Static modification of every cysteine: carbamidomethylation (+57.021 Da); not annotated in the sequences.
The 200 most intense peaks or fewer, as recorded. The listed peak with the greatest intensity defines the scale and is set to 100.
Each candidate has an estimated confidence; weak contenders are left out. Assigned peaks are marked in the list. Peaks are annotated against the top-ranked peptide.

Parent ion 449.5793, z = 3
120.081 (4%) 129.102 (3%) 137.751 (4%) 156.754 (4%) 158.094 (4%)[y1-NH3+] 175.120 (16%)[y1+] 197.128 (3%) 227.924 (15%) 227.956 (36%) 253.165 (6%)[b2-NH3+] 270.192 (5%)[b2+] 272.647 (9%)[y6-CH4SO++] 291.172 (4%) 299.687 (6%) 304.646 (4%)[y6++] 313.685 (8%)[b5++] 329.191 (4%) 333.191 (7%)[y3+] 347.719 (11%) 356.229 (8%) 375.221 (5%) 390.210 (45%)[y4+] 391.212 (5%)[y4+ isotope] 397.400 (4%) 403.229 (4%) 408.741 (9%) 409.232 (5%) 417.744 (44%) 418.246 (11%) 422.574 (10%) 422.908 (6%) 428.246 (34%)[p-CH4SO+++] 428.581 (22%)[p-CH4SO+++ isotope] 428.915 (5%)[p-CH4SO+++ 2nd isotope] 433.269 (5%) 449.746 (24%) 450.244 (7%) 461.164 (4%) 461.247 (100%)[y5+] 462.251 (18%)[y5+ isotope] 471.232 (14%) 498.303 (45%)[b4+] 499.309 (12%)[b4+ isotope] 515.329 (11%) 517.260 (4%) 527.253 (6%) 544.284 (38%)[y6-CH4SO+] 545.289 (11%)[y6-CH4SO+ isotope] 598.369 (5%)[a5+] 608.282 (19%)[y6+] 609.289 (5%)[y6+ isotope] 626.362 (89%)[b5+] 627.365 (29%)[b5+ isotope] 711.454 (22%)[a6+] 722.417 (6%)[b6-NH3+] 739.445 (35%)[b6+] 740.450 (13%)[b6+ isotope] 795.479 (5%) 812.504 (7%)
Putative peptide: LRLDQLM[Oxidation]AGSAR, probability 0.99
Modifications: oxidation on M7; Theoretical neutral mass: 1345.7136 Da; Precursor mass error: +1.8 ppm; Share of listed intensity explained: 68%; Precursor neutral mass: 1345.716 Da

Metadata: The study covers Mus musculus and Heterocephalus glaber. The sample: extract: in-gel tryptic digest. Digestion: trypsin. Measured on Orbitrap Exploris 480 (HCD).